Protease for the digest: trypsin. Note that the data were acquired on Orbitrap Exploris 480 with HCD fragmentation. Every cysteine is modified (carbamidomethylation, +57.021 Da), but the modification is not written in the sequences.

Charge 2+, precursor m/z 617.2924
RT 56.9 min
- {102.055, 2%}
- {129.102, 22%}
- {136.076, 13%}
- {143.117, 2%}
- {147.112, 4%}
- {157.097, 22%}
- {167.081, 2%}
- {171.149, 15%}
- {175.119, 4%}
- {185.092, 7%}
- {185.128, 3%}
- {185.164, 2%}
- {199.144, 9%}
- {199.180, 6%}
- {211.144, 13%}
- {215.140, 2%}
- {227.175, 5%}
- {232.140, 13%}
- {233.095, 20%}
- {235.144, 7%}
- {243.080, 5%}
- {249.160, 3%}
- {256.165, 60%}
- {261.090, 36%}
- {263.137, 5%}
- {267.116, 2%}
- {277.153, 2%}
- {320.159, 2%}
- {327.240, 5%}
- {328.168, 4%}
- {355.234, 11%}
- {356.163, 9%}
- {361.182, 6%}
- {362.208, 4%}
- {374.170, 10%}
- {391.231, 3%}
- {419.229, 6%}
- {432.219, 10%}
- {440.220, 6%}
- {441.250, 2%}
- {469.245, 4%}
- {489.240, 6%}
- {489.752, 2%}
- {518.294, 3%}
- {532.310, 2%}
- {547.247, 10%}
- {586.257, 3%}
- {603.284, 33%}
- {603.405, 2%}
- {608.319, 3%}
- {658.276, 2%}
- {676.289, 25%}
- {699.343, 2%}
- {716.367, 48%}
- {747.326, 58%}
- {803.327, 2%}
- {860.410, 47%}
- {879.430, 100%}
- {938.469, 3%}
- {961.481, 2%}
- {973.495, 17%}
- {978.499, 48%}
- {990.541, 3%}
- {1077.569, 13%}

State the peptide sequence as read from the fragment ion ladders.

The neutral mass calculated from the precursor m/z 617.2924 and charge 2+ is 1232.570 Da.

For the y series, read from the C-terminus and start from water plus a proton (19.018):
y1 175.119: +156.101 = R
y2 232.140: +57.021 = G
y3 361.182: +129.042 = E
y4 432.219: +71.037 = A
y5 547.247: +115.028 = D
y6 676.289: +129.042 = E
y7 747.326: +71.037 = A
y8 860.410: +113.084 = L/I
y9 973.495: +113.085 = L/I
From the final y ion to the full peptide (MH+): 260.08 = a mass that would fit E + M

b series, N-terminal residue first, counted from a proton (1.007):
b2 261.090: +260.083 = a mass that would fit E + M
b3 374.170: +113.080 = L/I

Combined: (260.083 Da)LLAEDAEGR. These steps give only the mass of each gap. I and L are not distinguished.

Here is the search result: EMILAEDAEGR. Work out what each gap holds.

- EM: calculated 260.083, observed 260.083
Whole peptide: calculated 1232.571 Da, measured 1232.570.

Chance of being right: 99%
What each peak is:
* 102.055 = a1
* 175.119 = y1
* 232.140 = y2
* 233.095 = a2
* 243.080 = b2-H2O
* 261.090 = b2
* 356.163 = b3-H2O
* 361.182 = y3
* 374.170 = b3
* 432.219 = y4
* 469.245 = b4-H2O
* 547.247 = y5
* 658.276 = y6-H2O
* 676.289 = y6
* 747.326 = y7
* 860.410 = y8
* 973.495 = y9
Another precursor seems to contribute: GVVVYLNQEGR (2+), giving b2 157.097, b3 256.165, b4 355.234, y4 489.240, b5 518.294, y5 603.284, y6 716.367, y7 879.430, y8 978.499, y9 1077.569